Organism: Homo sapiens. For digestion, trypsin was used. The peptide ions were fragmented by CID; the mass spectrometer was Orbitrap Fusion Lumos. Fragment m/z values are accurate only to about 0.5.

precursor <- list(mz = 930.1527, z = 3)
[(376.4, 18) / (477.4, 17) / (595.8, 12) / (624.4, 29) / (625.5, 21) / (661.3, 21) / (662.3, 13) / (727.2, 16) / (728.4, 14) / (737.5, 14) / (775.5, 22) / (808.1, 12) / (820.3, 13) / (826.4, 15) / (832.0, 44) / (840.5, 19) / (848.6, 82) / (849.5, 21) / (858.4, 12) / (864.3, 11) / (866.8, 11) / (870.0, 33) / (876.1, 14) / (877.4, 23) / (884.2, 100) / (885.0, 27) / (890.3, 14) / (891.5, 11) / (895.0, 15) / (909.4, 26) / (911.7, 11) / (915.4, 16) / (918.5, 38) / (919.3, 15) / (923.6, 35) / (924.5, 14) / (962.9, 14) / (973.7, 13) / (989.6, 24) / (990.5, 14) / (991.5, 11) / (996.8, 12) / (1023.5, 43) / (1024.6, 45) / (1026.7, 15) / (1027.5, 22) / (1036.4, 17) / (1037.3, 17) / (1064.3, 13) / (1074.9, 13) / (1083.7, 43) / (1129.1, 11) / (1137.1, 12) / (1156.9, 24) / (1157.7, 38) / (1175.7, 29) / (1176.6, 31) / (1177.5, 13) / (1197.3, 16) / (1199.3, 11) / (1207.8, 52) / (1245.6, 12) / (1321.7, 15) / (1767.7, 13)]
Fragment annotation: y1 376.4, y2 477.4, y3 624.4, y4 737.5, b5 775.5, b12^2 820.3, b13^2 877.4, y6 923.6, y6 13C 924.5, b7 989.6, b7 13C 990.5, b16^2 1026.7, y16^2 1064.3, b18^2 1156.9, b8-H2O 1157.7, b8 1175.7
Ranked matches:
* [TMT6plex]-YTPAIDVWSC[Carbamidomethyl]GC[Carbamidomethyl]ILGELFTK[TMT6plex] | very high, 99%
PTMs: a TMT 6/10/11-plex tag on the N-terminus, carbamidomethylation on C10, carbamidomethylation on C12 and a TMT 6/10/11-plex tag on K20
Formula: C122[13C]8H200N26[15N]2O35S2
Calculated mass: 2787.4381 Da
Order taken from the database: Y1-A4, D6-V7, S9-C12, G15-E16